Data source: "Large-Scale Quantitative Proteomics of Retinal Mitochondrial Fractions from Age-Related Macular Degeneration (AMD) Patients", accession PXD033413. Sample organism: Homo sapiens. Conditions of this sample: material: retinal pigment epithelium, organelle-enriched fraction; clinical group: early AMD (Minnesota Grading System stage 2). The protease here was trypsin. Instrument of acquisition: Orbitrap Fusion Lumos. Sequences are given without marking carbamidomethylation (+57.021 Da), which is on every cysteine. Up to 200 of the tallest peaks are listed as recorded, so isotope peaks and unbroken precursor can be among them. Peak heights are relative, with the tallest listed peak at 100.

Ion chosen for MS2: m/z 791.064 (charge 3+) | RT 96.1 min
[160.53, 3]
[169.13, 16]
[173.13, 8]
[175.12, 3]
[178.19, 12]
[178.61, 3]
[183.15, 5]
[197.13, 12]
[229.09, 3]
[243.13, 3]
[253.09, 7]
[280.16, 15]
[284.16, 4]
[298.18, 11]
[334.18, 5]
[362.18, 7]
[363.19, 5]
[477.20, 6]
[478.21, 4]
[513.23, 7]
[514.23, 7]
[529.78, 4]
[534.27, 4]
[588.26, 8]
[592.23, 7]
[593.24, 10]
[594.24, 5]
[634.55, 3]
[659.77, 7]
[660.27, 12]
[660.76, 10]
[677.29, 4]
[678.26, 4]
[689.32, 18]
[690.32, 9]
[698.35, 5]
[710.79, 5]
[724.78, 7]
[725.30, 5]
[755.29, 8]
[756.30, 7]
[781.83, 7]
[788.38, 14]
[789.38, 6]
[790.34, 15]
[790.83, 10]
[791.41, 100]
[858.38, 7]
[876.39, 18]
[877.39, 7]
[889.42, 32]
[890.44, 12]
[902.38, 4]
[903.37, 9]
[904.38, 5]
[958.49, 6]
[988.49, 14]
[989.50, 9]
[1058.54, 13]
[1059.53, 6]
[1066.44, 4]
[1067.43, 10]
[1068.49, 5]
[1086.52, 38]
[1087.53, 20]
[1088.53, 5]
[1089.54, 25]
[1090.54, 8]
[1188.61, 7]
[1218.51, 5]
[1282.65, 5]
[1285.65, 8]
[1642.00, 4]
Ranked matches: {"EIYFHGEPIPVTVTVTN(-17.03)NTEK": "35%", "EIYFHGEPIPVTVTVTNN(-17.03)TEK": "35%"}
Precursor neutral mass: 2370.170 Da
Interpreted peaks, assuming the first: 169.13 = internal-PV-CO, 197.13 = internal-PV, 243.13 = b2+, 280.16 = internal-PVT-H2O, 298.18 = internal-PVT, 478.21 = b8-H2O++, 588.26 = y5+, 689.32 = y6+, 690.32 = y6+ 13C, 788.38 = y7+, 789.38 = y7+ 13C, 858.38 = b7-H2O+, 876.39 = b7+, 877.39 = b7+ 13C, 889.42 = y8+, 890.44 = y8+ 13C, 988.49 = y9+, 1086.52 = b9+, 1087.53 = b9+ 13C, 1088.53 = b9+ 13C2, 1089.54 = y10+, 1090.54 = y10+ 13C, 1188.61 = y11+, 1282.65 = b11+, 1285.65 = y12+